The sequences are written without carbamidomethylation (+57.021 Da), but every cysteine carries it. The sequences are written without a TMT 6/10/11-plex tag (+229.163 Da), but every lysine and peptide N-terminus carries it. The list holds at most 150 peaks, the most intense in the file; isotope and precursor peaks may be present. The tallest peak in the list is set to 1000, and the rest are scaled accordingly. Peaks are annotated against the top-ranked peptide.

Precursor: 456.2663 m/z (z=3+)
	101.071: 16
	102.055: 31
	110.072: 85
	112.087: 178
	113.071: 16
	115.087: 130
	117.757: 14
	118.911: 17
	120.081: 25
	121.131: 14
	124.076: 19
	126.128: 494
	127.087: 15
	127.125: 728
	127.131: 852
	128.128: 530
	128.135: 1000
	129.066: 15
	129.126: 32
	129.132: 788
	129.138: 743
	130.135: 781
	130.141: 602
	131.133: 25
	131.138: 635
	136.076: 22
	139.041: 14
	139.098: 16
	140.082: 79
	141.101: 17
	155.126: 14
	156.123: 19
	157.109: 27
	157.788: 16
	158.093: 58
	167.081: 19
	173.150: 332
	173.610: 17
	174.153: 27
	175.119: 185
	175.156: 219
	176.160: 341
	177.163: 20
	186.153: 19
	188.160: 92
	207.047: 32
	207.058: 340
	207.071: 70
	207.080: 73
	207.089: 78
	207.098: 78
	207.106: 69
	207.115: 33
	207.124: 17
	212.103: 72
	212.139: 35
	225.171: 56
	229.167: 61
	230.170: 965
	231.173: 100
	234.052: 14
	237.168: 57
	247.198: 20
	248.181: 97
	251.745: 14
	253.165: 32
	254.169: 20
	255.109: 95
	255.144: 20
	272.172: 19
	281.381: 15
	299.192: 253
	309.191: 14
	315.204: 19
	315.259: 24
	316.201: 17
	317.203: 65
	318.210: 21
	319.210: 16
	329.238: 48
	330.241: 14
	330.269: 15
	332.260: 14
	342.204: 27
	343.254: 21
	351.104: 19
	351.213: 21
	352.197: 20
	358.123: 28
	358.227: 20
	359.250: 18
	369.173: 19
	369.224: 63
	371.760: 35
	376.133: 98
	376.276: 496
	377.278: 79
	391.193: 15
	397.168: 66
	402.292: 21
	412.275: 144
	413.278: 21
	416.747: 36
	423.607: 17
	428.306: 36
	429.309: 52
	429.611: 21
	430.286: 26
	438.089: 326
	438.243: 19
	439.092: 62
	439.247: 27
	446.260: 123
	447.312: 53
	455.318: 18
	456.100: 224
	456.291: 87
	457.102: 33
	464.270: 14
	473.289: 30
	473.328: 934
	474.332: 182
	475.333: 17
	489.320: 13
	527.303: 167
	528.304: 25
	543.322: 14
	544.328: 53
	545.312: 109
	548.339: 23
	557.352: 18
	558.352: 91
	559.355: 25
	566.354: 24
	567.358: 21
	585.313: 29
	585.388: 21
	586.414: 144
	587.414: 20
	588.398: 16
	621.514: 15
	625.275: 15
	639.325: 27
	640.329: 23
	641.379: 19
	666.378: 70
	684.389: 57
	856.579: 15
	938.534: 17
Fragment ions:
376.276 → y1
473.328 → y2
237.168 → y2^2
586.414 → y3
371.760 → y4^2
248.181 → y4^3
397.168 → b1
625.275 → b3
391.193 → b4^2
359.250 → y1-NH3
455.318 → y2-H2O
412.275 → b2-H3PO4
527.303 → b3-H3PO4
342.204 → b4-H3PO4^2
369.173 → a1
423.607 → prec-H3PO4^3
112.087 → imm(R-NH3)
230.170 → whole tag
126.128 → reporter
127.125 → reporter
127.131 → reporter
128.128 → reporter
128.135 → reporter
129.126 → reporter
129.132 → reporter
129.138 → reporter
130.135 → reporter
130.141 → reporter
131.133 → reporter
131.138 → reporter
231.173 → whole tag+i
377.278 → y1+i
413.278 → b2-H3PO4+i
474.332 → y2+i
475.333 → y2+2i
528.304 → b3-H3PO4+i
587.414 → y3+i
Best match: S[Phospho]LDRLPK (very high)
Modifications: phosphorylation on S1

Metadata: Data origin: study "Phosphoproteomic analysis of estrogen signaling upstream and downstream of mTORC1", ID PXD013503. Organism(s): Homo sapiens. Sample conditions: strain: MCF-7; material: cells; mixed conditions: estrogen; estrogen plus rapamycin. The spectra were recorded on Q Exactive.